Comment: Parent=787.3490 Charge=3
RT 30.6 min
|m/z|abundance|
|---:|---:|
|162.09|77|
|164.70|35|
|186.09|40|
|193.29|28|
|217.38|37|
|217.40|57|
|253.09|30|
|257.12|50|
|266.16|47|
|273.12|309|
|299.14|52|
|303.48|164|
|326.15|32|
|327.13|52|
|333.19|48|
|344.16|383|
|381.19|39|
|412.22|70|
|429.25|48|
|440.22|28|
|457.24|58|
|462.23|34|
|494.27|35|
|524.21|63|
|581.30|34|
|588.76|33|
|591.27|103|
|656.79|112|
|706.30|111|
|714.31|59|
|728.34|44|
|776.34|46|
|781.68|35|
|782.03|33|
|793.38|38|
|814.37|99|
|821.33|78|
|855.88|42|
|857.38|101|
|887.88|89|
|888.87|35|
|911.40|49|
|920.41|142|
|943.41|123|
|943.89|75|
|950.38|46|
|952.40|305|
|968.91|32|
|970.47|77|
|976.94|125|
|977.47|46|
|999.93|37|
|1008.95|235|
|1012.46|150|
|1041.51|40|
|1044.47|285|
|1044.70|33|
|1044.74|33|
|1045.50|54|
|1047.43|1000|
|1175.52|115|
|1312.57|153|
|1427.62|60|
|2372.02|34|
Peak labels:
| m/z | ion |
|---|---|
| 333.19 | y3 +ASR |
| 462.23 | y4 +E |
| 591.27 | y5 +E |
| 706.30 | y6 +D |
| 821.33 | y7 +D |
| 950.38 | y8 +E |
| 1047.43 | y9 +P |
| 524.21 | y9^2 |
| 1175.52 | y10 +K |
| 1312.57 | y11 +H |
| 656.79 | y11^2 |
| 1427.62 | y12 +D |
| 714.31 | y12^2 |
| 814.37 | y14^2 +SI |
| 887.88 | y15^2 +M[Oxidation] |
| 952.40 | y16^2 +E |
| 1008.95 | y17^2 +I |
| 1044.47 | y18^2 +A |
| 273.12 | b3 +SGQ |
| 344.16 | b4 +A |
| 457.24 | b5 +I |
| 855.88 | y15-CH4SO^2 |
| 920.41 | y16-CH4SO^2 |
| 943.41 | y16-H2O^2 |
| 943.89 | y16-NH3^2 |
| 976.94 | y17-CH4SO^2 |
| 999.93 | y17-H2O^2 |
| 1012.46 | y18-CH4SO^2 |
| 326.15 | b4-H2O |
| 327.13 | b4-NH3 |
| 440.22 | b5-NH3 |
| 781.68 | parent-NH3^3 |
| 186.09 | int GQ |
| 253.09 | int DH |
| 257.12 | int GQA |
| 266.16 | int HK |
| 381.19 | int DHK |
| 494.27 | int IDHK |
Peptide candidates:
* SGQAIEM[Oxidation]SIDHKPEDDEEASR 99%
PTMs: oxidation on M7 | Precursor error: +0.8 ppm | Matched intensity: 78% | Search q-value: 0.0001 | From protein: Probable protein phosphatase CG10417 (CG10417, Q7K4Q5) | Location: 421-441 | Protein's organism: Drosophila melanogaster | Residues whose order the peaks leave open: S1-Q3, S8-I9, A19-R21

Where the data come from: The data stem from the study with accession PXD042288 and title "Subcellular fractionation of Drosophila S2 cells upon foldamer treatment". The material is from Drosophila melanogaster. Sample conditions: material: cultured cells; medium: Schneider's Drosophila medium; time: 48 h. The enzyme used for digestion was trypsin. Recorded with HCD fragmentation (instrument: Q Exactive HF).